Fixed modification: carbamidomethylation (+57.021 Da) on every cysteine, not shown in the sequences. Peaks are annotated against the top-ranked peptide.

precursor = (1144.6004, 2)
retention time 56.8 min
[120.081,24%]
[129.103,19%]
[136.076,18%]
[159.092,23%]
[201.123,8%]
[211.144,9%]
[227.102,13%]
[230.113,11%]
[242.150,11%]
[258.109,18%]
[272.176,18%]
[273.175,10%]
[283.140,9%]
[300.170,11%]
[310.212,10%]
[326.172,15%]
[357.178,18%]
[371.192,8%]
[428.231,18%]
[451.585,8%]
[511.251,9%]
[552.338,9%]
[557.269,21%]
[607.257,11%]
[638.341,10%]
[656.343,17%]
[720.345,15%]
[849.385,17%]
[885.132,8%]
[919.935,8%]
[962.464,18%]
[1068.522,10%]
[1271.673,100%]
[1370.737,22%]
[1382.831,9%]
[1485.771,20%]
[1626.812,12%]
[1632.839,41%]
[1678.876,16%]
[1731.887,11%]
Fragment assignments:
120.081,Imm-F
129.103,y1-H2O
159.092,Imm-W
211.144,internal-PL
230.113,internal-QE-CO
242.150,internal-LQ
258.109,internal-QE
272.176,a2
300.170,b2
310.212,internal-VPL
357.178,internal-QEV
371.192,internal-LQE
428.231,b3
552.338,internal-PLVIE
557.269,b4
607.257,y5
638.341,b5-H2O
656.343,b5
720.345,y6
849.385,y7
962.464,y8
1271.673,y11
1370.737,y12
1485.771,y13
1632.839,y14
1731.887,y15
Match: WLQEVFDVPLVIELTDDEK
Reliability: fairly high, 90%
Alternative assignments: n/a
Modified residues: none
Calculated monoisotopic mass: 2287.1624 Da
Mass error: +10.4 ppm
Matched intensity: 77%
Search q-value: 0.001
Organism: Saccharomyces cerevisiae
Residues whose order the peaks leave open: W1-L2, P9-V11, T15-K19

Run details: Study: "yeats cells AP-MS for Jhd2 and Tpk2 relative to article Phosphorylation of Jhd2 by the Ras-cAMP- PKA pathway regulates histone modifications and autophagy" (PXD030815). Organism(s): Saccharomyces cerevisiae. The digest was prepared with trypsin. Acquisition: HCD on Q Exactive HF.